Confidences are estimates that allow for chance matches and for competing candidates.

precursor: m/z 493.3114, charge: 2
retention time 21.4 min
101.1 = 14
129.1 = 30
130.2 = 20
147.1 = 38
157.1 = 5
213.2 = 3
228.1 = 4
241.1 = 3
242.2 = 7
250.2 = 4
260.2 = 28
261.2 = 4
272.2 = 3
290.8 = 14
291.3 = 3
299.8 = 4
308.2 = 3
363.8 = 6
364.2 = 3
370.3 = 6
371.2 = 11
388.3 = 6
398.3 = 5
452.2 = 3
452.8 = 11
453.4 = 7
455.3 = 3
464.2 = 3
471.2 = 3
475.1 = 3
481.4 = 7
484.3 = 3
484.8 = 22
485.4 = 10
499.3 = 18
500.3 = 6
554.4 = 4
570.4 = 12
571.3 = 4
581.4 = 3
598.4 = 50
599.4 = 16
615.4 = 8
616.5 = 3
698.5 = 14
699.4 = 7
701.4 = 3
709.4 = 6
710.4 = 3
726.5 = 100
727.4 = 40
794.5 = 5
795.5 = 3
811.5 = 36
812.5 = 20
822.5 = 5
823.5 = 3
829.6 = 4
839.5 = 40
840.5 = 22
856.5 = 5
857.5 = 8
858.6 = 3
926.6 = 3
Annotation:
- 147.1: y(1) +K
- 260.2: y(2) +L
- 388.3: y(3) +Q
- 701.4: y(6) +LTV
- 829.6: y(7) +Q
- 398.3: b(3) +RQL
- 499.3: b(4) +T
- 598.4: b(5) +V
- 726.5: b(6) +Q
- 839.5: b(7) +L
- 242.2: y(2)-18
- 371.2: y(3)-17
- 481.4: b(4)-18
- 581.4: b(5)-17
- 709.4: b(6)-17
- 822.5: b(7)-17
- 129.1: a(1)
- 698.5: a(6)
- 570.4: y(5)-18 or a(5)
- 811.5: a(7) or y(7)-18
- 500.3: b(4) 13C
- 599.4: b(5) 13C
- 710.4: b(6)-17 13C
- 727.4: b(6) 13C
- 823.5: b(7)-17 13C
- 840.5: b(7) 13C
Proposed sequence: RQLTVQLK, 99%
Mods: none | Chemical formula: C43H80N14O12 | Calculated monoisotopic mass: 984.6080 Da | Backbone bonds with an ion: 7 of 7 | Protein's organism: Homo sapiens | Order not shown by the fragments: none

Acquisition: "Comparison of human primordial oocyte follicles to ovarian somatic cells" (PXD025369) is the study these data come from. Source organism: Homo sapiens. Recorded for this sample: clinical group: ovarian surgery patients. Peptides were produced with trypsin as the protease. Instrument: Orbitrap Eclipse; fragmentation: HCD. Fragments were measured at unit resolution, so match them within 0.5 m/z.